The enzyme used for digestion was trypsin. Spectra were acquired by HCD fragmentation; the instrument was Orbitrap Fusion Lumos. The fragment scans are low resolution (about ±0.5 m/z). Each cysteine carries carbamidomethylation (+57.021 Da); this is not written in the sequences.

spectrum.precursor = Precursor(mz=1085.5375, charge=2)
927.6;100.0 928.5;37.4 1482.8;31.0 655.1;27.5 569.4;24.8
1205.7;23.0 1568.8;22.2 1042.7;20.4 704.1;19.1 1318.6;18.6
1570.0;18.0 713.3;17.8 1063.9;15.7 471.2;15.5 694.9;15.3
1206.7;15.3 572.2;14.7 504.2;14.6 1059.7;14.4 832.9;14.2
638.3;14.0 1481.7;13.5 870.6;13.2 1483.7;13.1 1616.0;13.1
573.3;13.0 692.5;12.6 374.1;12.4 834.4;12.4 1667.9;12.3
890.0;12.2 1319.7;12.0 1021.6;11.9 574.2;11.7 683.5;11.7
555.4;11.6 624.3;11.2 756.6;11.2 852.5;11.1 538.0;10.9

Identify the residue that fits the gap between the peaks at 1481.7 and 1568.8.
That is a gap of 87.1, so it matches serine (S) (residue mass 87.0).

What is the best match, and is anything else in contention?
{"MNQEVSYLYDPFNPAILR": 0.99}

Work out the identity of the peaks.
374.1 b3, 569.4 y5, 683.5 y6, 834.4 b7-18, 852.5 b7, 890.0 y15-18^2+, 927.6 y8, 928.5 y8 13C, 1042.7 y9, 1205.7 y10, 1206.7 y10 13C, 1318.6 y11, 1319.7 y11 13C, 1481.7 y12, 1568.8 y13, 1570.0 y13 13C, 1667.9 y14

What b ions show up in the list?
b3 and b7.

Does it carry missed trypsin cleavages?
No, none.

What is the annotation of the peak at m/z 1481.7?
At m/z 1481.7: y12, corresponding to the last 12 residues (YLYDPFNPAILR), charge 1+.